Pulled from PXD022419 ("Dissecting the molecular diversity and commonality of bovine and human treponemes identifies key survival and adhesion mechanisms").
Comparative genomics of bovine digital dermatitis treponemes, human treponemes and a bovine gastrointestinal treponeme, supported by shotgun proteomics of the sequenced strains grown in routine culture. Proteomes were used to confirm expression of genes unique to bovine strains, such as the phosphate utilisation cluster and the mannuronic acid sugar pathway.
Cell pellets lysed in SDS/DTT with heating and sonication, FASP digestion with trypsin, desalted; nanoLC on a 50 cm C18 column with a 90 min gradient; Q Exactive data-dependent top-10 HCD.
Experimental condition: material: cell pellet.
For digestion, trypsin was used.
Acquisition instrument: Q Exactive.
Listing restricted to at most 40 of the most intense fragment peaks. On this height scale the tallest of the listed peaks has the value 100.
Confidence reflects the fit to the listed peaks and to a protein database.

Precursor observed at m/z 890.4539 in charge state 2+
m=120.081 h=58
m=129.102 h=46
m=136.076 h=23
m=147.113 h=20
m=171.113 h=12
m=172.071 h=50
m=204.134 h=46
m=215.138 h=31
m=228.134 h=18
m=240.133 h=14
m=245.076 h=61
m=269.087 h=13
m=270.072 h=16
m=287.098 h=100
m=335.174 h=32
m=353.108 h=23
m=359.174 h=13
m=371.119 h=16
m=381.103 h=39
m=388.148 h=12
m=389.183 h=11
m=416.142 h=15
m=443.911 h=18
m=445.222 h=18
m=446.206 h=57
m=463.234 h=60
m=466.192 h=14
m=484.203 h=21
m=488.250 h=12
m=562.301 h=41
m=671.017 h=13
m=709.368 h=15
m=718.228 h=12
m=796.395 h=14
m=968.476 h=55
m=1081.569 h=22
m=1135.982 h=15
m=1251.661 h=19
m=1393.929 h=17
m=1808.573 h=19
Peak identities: 147.11 -> y1, 204.13 -> y2, 335.17 -> y3, 463.23 -> y4, 562.30 -> y5, 709.37 -> y6, 796.40 -> y7, 968.48 -> y9, 1081.57 -> y10, 1251.66 -> y12, 172.07 -> b2, 287.10 -> b3, 416.14 -> b4, 129.10 -> y1-18, 445.22 -> y4-18, 446.21 -> y4-17, 269.09 -> b3-18, 270.07 -> b3-17, 388.15 -> a4, 171.11 -> int IG, 215.14 -> int LT, 228.13 -> int VQ, 245.08 -> int DE, 359.17 -> int VQM, 120.08 -> immonium F
Matches:
  GNDEIGLLTASFVQMGK (confident, 99%)
Mods: none
Formula: C77H126N20O26S
Calculated monoisotopic mass: 1778.8873 Da
Precursor error: +3.3 ppm